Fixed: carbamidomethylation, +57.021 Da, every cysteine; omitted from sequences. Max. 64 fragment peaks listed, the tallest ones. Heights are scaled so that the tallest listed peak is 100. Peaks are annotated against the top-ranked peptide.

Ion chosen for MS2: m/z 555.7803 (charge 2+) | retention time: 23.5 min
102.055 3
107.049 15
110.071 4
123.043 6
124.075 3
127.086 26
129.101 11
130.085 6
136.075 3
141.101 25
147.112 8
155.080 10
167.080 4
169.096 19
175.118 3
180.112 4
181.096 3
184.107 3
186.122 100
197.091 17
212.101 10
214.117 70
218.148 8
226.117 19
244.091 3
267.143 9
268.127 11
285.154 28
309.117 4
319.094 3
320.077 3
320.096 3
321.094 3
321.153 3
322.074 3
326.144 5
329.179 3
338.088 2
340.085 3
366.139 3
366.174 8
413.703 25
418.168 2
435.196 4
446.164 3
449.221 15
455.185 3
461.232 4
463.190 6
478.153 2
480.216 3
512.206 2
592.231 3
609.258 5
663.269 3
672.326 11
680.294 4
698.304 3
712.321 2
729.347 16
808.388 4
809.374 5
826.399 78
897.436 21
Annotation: y1+ (147.112), y2+ (218.148), y4+ (461.232), y6+ (672.326), y7+ (729.347), y8+ (826.399), y8++ (413.703), y9+ (897.436), y9++ (449.221), b2+ (214.117), b3+ (285.154), y1-H2O+ (129.101), y1-NH3+ (130.085), y3-H2O+ (329.179), y7-NH3+ (712.321), y8-H2O+ (808.388), y8-NH3+ (809.374), b2-NH3+ (197.091), b3-H2O+ (267.143), b3-NH3+ (268.127), a2+ (186.122), internal PG-CO (127.086), internal AP-CO (141.101), internal PG (155.080), internal AP (169.096), internal PN-CO (184.107), internal PN (212.101), internal APG (226.117), internal NE (244.091), internal PNN (326.144), internal PGPN (366.174), internal PNNE (455.185), internal PGPNN (480.216), internal PGPNNE (609.258), E immonium (102.055)
Top candidate: NVAPGPNNEAK, probability 0.99
PTMs: none; Formula: C46H75N15O17; Calculated mass: 1109.5465 Da; Bonds covered: 7 of 10; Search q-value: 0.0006; From protein: BMA-HSP-110 (bma-hsp-110, A0A0K0IYH1); Protein positions: 468-478; Neutral mass: 1109.546 Da; Residues whose order the peaks leave open: N1-V2, P6-N7, N8-E9

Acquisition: The sample was sourced from Brugia malayi. The enzyme used for digestion was trypsin. Mass spectrometer Q Exactive, fragmentation HCD.